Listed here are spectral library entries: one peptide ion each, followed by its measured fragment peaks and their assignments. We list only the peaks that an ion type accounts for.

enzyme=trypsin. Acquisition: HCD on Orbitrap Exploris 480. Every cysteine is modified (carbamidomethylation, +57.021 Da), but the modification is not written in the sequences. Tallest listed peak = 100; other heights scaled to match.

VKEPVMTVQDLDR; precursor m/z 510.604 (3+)
977.476 <7%> (y8)
959.456 <3%> (y8-H2O)
846.432 <25%> (y7)
785.418 <17%> (b7)
767.409 <18%> (b7-H2O)
745.383 <27%> (y6)
684.372 <8%> (b6)
646.315 <100%> (y5)
629.291 <31%> (y5-NH3)
628.301 <12%> (y5-H2O)
578.290 <4%> (y10-H2O++)
553.330 <13%> (b5)
518.255 <54%> (y4)
454.268 <10%> (b4)
429.219 <4%> (internal PVMT)
403.230 <41%> (y3)
393.213 <4%> (b7++)
384.210 <8%> (b7-H2O++)
357.215 <8%> (b3)
328.169 <5%> (internal PVM)
314.657 <15%> (y5-H2O++)
290.146 <12%> (y2)
273.121 <7%> (y2-NH3)
244.093 <6%> (internal QD)
233.095 <4%> (internal MT)
228.171 <10%> (b2)
215.084 <5%> (internal MT-H2O)
201.123 <9%> (internal TV)
197.128 <12%> (internal PV)
175.119 <44%> (y1)
173.129 <16%> (internal TV-CO)
169.134 <8%> (internal PV-CO)
158.093 <5%> (y1-NH3)
Probability correct: 0.98

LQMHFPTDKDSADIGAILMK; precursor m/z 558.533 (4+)
970.445 <8%> (b8)
860.481 <9%> (y8)
787.910 <15%> (y15++)
743.834 <45%> (b13++)
734.832 <8%> (b13-H2O++)
657.314 <28%> (b5)
632.379 <100%> (y6)
629.320 <14%> (a5)
607.285 <9%> (b10++)
575.358 <17%> (y5)
510.247 <27%> (b4)
504.322 <30%> (y4)
482.254 <13%> (a4)
416.174 <18%> (internal MHF)
397.165 <9%> (internal QMH)
391.238 <52%> (y3)
373.188 <10%> (b3)
355.234 <18%> (internal IGAI)
298.213 <8%> (internal AIL)
285.133 <12%> (internal HF)
278.153 <58%> (y2)
269.107 <26%> (internal MH)
252.665 <8%> (y4++)
242.150 <72%> (b2)
241.111 <10%> (internal MH-CO)
227.176 <8%> (internal IL)
225.122 <11%> (b2-NH3)
147.113 <47%> (y1)
130.086 <20%> (y1-NH3)
129.102 <44%> (y1-H2O)
120.081 <46%> (immonium F)
Probability correct: 0.99